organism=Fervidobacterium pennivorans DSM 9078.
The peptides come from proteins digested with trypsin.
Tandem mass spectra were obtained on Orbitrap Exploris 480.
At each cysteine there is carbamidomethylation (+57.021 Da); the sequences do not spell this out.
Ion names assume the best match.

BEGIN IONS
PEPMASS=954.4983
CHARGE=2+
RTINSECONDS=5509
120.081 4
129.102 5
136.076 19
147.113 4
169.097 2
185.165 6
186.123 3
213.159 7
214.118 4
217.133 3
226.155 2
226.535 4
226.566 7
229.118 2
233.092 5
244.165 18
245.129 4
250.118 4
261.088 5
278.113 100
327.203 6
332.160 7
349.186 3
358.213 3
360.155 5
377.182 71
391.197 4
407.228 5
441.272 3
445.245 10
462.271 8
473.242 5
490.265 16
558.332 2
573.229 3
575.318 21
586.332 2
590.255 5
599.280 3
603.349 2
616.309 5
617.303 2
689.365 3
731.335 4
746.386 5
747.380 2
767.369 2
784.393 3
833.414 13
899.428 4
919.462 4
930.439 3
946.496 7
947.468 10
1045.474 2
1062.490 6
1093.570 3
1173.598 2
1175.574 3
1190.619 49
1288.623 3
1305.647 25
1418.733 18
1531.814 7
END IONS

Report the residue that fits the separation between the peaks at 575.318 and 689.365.
A gap of 114.047 fits asparagine (N), residue mass 114.043.

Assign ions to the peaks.
147.11 y1, 244.17 y2, 407.23 y3, 575.32 y5, 689.37 y6, 746.39 y7, 833.41 y8, 946.50 y9, 1093.57 y10, 1190.62 y11, 1305.65 y12, 1418.73 y13, 1531.81 y14, 278.11 b2, 377.18 b3, 490.27 b4, 603.35 b5, 129.10 y1-H2O, 226.16 y2-H2O, 1173.60 y11-NH3, 1288.62 y12-NH3, 261.09 b2-NH3, 360.16 b3-NH3, 473.24 b4-NH3, 250.12 a2, 349.19 a3, 462.27 a4, 169.10 int(PA), 185.17 int(VI-CO), 186.12 int(NV-CO), 213.16 int(VI), 214.12 int(NV), 217.13 int(PF-CO), 229.12 int(ID), 245.13 int(PF), 327.20 int(NVI), 332.16 int(PAY), 358.21 int(PFI), 441.27 int(VIID), 445.25 int(PFIS), 616.31 int(PFISGN), 120.08 Imm-F, 136.08 Imm-Y

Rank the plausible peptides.
YNVIIDPFISGNPAYPK (prob. 0.99)

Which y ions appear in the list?
y1, y2, y3, y5, y6, y7, y8, y9, y10, y11, y12, y13 and y14.

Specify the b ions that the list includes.
b2, b3, b4 and b5.